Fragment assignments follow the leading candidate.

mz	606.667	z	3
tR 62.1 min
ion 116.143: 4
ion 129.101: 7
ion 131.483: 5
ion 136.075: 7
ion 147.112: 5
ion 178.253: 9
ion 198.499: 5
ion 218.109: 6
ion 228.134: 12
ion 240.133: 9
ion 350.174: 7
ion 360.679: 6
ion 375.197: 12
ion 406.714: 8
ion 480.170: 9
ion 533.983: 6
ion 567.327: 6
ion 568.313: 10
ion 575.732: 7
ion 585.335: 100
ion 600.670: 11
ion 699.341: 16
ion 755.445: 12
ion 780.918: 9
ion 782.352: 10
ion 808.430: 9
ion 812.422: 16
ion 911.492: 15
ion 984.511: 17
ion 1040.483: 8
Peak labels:
- 129.101: y1-H2O
- 147.112: y1
- 240.133: b2-H2O
- 350.174: y7++
- 406.714: y8++
- 600.670: precursor-H2O+++
- 699.341: y7
- 780.918: y15++
- 808.430: b7
- 812.422: y8
- 911.492: y9
Putative peptide: EKSHINVVVIGHVDSGK
Conf.: 90%
Not ruled out: none close
Elemental formula: C79H132N24O25; Share of listed intensity explained: 31%; Backbone bonds with an ion: 6 of 16; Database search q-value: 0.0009; Measured neutral mass: 1816.979 Da; Residues the ladder does not order: E1-K2, S3-V7, G11-G16

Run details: Experimental condition: organism: Saccharomyces cerevisiae. Protease: trypsin. Fragmentation = HCD.